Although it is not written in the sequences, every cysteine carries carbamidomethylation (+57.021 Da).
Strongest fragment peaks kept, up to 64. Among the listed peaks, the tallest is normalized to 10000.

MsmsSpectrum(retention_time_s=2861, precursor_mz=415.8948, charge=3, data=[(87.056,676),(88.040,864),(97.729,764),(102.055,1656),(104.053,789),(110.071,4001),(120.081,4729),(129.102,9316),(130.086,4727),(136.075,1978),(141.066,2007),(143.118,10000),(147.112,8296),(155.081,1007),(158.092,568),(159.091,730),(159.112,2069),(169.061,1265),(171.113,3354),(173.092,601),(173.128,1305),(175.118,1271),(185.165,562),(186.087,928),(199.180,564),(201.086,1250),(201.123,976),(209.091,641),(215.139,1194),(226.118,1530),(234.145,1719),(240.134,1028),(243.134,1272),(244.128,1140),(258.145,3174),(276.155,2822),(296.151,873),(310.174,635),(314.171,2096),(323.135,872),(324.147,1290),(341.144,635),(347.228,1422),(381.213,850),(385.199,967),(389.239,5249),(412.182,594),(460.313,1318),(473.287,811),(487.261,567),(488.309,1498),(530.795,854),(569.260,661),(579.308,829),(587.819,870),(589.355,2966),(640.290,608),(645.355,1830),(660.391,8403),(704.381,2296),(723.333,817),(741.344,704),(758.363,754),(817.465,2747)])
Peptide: ANDKLDTVLEK
Reliability: high, 99%
Close rivals: none in contention
PTMs: none; Monoisotopic mass: 1244.6612 Da; Explained intensity: 44%; Organism: Mus musculus; Residues whose order the peaks leave open: none
Assigned peaks:
147.11	y(1)
276.16	y(2)
389.24	y(3)
488.31	y(4)
589.36	y(5)
704.38	y(6)
817.47	y(7)
473.29	y(8)++
530.80	y(9)++
587.82	y(10)++
186.09	b(2)
758.36	b(7)
129.10	y(1)-H2O
130.09	y(1)-NH3
258.15	y(2)-H2O
579.31	y(10)-NH3++
169.06	b(2)-NH3
412.18	b(4)-NH3
640.29	b(6)-NH3
741.34	b(7)-NH3
158.09	a(2)
87.06	N immonium
88.04	D immonium
102.06	E immonium

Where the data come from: Species of origin: Mus musculus. Cleavage enzyme: trypsin. Instrument: Q Exactive Plus, HCD.